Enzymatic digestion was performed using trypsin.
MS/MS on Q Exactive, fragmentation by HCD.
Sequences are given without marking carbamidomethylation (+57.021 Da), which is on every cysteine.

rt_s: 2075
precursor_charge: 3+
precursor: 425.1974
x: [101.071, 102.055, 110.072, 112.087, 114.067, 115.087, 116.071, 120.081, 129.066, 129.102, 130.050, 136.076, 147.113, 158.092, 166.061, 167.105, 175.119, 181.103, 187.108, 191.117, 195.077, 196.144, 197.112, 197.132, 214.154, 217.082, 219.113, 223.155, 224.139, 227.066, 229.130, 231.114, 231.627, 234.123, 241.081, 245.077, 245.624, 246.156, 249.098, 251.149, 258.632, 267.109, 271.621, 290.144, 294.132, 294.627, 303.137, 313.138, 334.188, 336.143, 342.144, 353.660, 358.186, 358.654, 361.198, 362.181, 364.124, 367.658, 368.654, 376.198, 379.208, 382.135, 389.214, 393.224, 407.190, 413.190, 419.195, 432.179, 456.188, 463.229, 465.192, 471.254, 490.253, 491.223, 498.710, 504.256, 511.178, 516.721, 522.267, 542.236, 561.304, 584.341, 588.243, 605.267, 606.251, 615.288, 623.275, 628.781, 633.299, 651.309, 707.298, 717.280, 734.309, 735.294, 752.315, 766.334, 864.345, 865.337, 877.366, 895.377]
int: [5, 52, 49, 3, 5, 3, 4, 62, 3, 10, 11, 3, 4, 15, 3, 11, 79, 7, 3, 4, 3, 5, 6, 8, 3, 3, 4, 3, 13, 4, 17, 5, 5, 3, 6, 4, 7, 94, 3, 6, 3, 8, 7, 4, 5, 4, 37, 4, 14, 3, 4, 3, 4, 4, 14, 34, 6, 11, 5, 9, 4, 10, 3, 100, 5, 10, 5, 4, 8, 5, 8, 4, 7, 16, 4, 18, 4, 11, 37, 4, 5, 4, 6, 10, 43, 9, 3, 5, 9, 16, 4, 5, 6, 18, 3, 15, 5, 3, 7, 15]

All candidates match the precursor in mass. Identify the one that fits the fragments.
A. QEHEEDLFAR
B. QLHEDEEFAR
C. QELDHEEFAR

Answer: B
Totals of matched b and y ions: 4 for A, 11 for B and 8 for C.

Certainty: confident
What each peak is: 175.119 [y1], 246.156 [y2], 393.224 [y3], 522.267 [y4], 651.309 [y5], 766.334 [y6], 895.377 [y7], 516.721 [y8^2+], 379.208 [b3], 623.275 [b5], 752.315 [b6], 158.092 [y1-NH3], 229.130 [y2-NH3], 376.198 [y3-NH3], 504.256 [y4-H2O], 633.299 [y5-H2O], 877.366 [y7-H2O], 224.139 [b2-H2O], 361.198 [b3-H2O], 362.181 [b3-NH3], 181.103 [b3-H2O^2+], 491.223 [b4-NH3], 245.624 [b4-H2O^2+], 605.267 [b5-H2O], 606.251 [b5-NH3], 303.137 [b5-H2O^2+], 734.309 [b6-H2O], 735.294 [b6-NH3], 367.658 [b6-H2O^2+], 432.179 [b7-H2O^2+], 101.071 [a1], 214.154 [a2], 419.195 [precursor-H2O^3+], 191.117 [internal FA-CO], 217.082 [internal ED-CO], 219.113 [internal FA], 223.155 [internal LH-CO], 227.066 [internal ED-H2O], 245.077 [internal ED], 249.098 [internal HE-H2O], 251.149 [internal LH], 267.109 [internal HE], 364.124 [internal HED-H2O], 382.135 [internal HED], 511.178 [internal HEDE], 102.055 [imm(E)], 110.072 [imm(H)], 112.087 [imm(R-NH3)], 120.081 [imm(F)]